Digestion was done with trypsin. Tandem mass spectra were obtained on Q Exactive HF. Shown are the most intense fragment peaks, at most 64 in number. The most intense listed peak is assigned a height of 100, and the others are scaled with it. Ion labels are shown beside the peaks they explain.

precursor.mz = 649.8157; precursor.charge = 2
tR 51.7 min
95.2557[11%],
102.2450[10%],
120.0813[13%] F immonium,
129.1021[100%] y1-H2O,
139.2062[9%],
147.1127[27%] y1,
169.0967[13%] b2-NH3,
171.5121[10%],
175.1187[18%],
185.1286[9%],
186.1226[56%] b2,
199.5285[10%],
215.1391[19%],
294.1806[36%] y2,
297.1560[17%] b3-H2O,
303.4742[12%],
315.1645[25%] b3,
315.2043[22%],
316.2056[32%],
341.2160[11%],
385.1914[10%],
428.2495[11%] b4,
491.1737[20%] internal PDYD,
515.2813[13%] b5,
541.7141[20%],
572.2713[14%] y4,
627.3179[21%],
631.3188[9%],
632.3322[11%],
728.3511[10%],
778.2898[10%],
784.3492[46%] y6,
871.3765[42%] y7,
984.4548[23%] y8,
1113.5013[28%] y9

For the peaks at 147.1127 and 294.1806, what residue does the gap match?
The match is phenylalanine (F): gap 147.0679, residue mass 147.0684.

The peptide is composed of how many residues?
Length: 11 residues.

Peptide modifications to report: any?
No.

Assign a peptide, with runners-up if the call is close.
GKELSPDYDFK (0.99)